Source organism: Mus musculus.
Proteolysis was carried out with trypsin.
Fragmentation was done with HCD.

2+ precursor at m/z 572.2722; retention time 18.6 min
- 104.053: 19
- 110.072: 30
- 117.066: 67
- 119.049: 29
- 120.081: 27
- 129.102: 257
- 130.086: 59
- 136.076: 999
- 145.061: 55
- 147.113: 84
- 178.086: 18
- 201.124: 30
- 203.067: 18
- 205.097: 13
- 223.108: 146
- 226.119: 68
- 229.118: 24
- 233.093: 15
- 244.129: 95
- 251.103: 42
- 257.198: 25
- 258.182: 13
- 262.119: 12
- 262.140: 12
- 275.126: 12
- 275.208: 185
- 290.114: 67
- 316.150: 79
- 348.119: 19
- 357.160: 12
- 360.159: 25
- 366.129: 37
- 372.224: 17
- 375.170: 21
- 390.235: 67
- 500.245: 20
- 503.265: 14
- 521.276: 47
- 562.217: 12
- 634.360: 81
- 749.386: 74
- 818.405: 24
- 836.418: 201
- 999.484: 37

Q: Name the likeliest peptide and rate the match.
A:
1. GSYSDLMDKK, probability 99%

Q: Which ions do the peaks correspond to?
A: {"y1": 147.113, "y2": 275.208, "y3": 390.235, "y4": 521.276, "y5": 634.360, "y6": 749.386, "y7": 836.418, "y8": 999.484, "y8^2+": 500.245, "b2": 145.061, "y1-H2O": 129.102, "y1-NH3": 130.086, "y2-H2O": 257.198, "y2-NH3": 258.182, "y3-H2O": 372.224, "y4-H2O": 503.265, "y7-H2O": 818.405, "b3-H2O": 290.114, "a2": 117.066, "DL-CO internal": 201.124, "SD internal": 203.067, "SY-CO internal": 223.108, "DL internal": 229.118, "SY-H2O internal": 233.093, "DK internal": 244.129, "SY internal": 251.103, "SDL internal": 316.150, "YSD-H2O internal": 348.119, "DLM internal": 360.159, "YSD internal": 366.129, "MDK internal": 375.170, "imm(M)": 104.053, "imm(Y)": 136.076}

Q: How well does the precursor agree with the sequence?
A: Since the calculated m/z is 572.2712, the error works out to +1.8 ppm.

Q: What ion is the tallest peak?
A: The peak at m/z 136.076 is imm(Y): the immonium ion of tyrosine.

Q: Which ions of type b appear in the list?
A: b2.